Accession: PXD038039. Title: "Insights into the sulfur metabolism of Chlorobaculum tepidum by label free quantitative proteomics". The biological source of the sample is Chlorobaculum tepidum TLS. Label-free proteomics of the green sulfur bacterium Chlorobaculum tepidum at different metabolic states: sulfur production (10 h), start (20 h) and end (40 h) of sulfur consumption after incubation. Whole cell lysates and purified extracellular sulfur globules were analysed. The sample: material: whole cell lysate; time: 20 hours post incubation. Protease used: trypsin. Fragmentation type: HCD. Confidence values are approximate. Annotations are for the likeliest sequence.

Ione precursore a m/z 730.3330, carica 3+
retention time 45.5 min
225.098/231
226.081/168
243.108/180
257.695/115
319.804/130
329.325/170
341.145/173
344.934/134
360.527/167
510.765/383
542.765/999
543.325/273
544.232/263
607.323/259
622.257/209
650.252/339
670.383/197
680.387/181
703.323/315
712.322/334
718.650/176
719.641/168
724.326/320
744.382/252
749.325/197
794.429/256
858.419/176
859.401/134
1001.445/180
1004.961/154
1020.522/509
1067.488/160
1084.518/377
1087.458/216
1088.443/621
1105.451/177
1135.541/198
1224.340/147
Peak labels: 607.323 y5+, 744.382 y6+ +H, 858.419 y7+ +N, 1084.518 y9+ +PE, 542.765 y9++, 712.322 y12++ +SHD, 243.108 b2+ +QN, 543.325 y5-CH4SO+, 680.387 y6-CH4SO+, 794.429 y7-CH4SO+, 1020.522 y9-CH4SO+, 1067.488 y9-NH3+, 510.765 y9-CH4SO++, 1135.541 y10-CH4SO+, 703.323 y12-H2O++, 225.098 b2-H2O+, 226.081 b2-NH3+, 650.252 b6-NH3+, 749.325 b7-NH3+, 1087.458 b10-H2O+, 1088.443 b10-NH3+, 544.232 b10-H2O++, 724.326 precursor-H2O+++, 341.145 internal PEN
Rank 1: QNETGHVSHDPENHALM[Oxidation]TR (0.90)
Modified residues: oxidation on M17
Calculated mass: 2187.9716 Da
Mass error: +2.6 ppm
Bonds covered: 6 of 18
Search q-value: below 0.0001
Protein: Alpha oxoglutarate ferredoxin oxidoreductase, alpha subunit (CT0163, Q8KG07)
Location: 482-500
Species: Chlorobaculum tepidum
Order taken from the database: Q1-N2, E3-V7, S8-D10, P11-E12, A15-R19